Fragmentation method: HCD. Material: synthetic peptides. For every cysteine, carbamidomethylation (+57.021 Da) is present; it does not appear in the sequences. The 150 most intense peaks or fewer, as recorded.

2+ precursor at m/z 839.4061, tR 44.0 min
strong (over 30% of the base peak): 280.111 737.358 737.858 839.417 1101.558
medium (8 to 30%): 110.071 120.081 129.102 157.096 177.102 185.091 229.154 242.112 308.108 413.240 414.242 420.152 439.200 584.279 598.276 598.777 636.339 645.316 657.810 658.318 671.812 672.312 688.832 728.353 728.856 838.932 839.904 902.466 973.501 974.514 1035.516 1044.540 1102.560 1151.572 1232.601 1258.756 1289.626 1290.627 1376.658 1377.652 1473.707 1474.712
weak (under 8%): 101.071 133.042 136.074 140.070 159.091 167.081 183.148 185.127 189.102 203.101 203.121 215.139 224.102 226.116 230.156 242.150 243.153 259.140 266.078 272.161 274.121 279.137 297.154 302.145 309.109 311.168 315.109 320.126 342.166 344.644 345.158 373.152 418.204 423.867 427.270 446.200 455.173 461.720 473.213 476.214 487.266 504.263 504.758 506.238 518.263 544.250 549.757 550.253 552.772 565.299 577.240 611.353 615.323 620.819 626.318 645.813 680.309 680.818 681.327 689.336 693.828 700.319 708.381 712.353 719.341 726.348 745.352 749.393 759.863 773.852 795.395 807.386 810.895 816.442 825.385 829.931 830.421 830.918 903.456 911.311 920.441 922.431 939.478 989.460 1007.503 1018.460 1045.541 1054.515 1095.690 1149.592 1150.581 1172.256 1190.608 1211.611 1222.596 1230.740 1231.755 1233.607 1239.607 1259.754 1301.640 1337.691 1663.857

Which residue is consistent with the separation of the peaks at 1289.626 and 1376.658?
The separation is 87.032, consistent with serine (S) at residue mass 87.032.

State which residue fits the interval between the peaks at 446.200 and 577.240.
A gap of 131.040 fits methionine (M), residue mass 131.040.

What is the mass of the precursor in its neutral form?
Subtract 1.00728 from the m/z and multiply the result by 2: 1676.798 Da.

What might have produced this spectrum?
GFPSGMGAAGRHLCFL 99%

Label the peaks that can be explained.
- y3 +CFL, 439.20
- y7, 902.47
- y8 +A, 973.50
- y9 +A, 1044.54
- y10 +G, 1101.56
- y11 +M, 1232.60
- y12 +G, 1289.63
- y12(2+), 645.32
- y13 +S, 1376.66
- y13(2+), 688.83
- y14 +P, 1473.71
- y14(2+), 737.36
- y15(2+) +F, 810.90
- b3 +GFP, 302.15
- b5 +SG, 446.20
- b6 +M, 577.24
- b11, 989.46
- b13 +HL, 1239.61
- b14(2+) +C, 700.32
- b15(2+) +F, 773.85
- y13-NH3(2+), 680.31
- y14-H2O(2+), 728.35
- a2, 177.10
- a13, 1211.61
- int PS-CO, 157.10
- int PS-H2O, 167.08
- int PS, 185.09
- int PSG-H2O, 224.10
- int PSG, 242.11
- int LC, 274.12
- int CF-CO, 280.11
- int CF, 308.11
- int PSGM, 373.15
- imm(H), 110.07
- imm(F), 120.08
- imm(C(cam)), 133.04
- int CF 13C, 309.11
- y12(2+) 13C, 645.81
- y13(2+) 13C, 689.34
- y14-H2O(2+) 13C, 728.86
- y14(2+) 13C, 737.86
- y9 13C, 1045.54
- y10 13C, 1102.56
- y11 13C, 1233.61
- y12 13C, 1290.63
- y13 13C, 1377.65
- y14 13C, 1474.71